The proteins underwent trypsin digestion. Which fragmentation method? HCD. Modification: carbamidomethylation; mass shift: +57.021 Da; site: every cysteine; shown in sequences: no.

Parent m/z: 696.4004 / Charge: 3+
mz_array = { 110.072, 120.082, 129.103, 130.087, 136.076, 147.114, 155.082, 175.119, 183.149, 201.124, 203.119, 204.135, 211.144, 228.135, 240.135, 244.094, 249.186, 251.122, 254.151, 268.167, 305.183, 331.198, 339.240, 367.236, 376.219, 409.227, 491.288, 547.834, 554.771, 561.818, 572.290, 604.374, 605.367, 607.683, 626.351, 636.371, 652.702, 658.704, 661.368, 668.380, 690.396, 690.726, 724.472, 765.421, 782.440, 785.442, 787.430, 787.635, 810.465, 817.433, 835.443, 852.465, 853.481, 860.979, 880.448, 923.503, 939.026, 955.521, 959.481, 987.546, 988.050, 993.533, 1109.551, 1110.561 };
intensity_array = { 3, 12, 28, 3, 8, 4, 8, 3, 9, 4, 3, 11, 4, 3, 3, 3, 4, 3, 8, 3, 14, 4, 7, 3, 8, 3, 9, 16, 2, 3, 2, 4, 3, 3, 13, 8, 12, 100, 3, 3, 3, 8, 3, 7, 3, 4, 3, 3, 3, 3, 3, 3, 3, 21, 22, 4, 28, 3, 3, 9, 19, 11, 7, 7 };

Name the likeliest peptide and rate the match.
{"LPGVGTKIAEKIDEFLATGK": "99%"}

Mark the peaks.
y1 at 147.114; y2 at 204.135; y3 at 305.183; y4 at 376.219; y6 at 636.371; y7 at 765.421; y8 at 880.448; y9 at 993.533; y16^2 at 860.979; y18^2 at 939.026; y18^3 at 626.351; y19^2 at 987.546; y19^3 at 658.704; b2 at 211.144; b3 at 268.167; b4 at 367.236; b11^2 at 547.834; b12^2 at 604.374; y1-H2O at 129.103; y1-NH3 at 130.087; y16-NH3^2 at 852.465; a2 at 183.149; a4 at 339.240; parent-H2O^3 at 690.396; parent-NH3^3 at 690.726; int(PGV) at 254.151; immonium F at 120.082; y19^2+i at 988.050